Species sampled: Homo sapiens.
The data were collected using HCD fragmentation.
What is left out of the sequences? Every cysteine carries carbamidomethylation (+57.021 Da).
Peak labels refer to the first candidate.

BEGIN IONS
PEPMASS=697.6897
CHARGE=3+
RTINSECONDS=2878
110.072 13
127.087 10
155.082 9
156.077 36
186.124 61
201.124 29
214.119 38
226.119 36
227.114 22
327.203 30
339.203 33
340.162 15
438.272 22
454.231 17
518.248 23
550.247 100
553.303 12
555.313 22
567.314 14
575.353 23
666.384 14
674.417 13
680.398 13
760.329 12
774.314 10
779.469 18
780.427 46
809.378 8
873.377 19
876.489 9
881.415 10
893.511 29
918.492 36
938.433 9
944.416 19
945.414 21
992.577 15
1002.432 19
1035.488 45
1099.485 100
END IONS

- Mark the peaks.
  1099.49 = y12; 550.25 = y12(2+); 186.12 = a2; 780.43 = b7; 1035.49 = y12-CH4SO; 214.12 = b2; 226.12 = internal PQ; 156.08 = y1; 339.20 = internal PQL; 327.20 = b3; 893.51 = b8; 518.25 = y12-CH4SO(2+); 555.31 = b5; 438.27 = internal PQLV; 227.11 = y2; 945.41 = y10; 1002.43 = y11; 454.23 = internal LDPQ; 340.16 = internal PGGGA; 992.58 = b9; 110.07 = Imm-H; 760.33 = y7; 881.42 = y10-CH4SO; 127.09 = internal PG-CO; 938.43 = y11-CH4SO; 155.08 = internal PG; 876.49 = b8-NH3

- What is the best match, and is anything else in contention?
  NVLLDPQLVPGGGASEM(+15.99)AVAH, very high

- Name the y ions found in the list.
  y1, y2, y7, y10, y11 and y12.

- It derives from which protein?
  T-complex protein 1 subunit gamma (CCT3, P49368), residues 400 to 420.

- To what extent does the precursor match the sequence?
  Computed m/z 697.6895, giving +0.3 ppm error.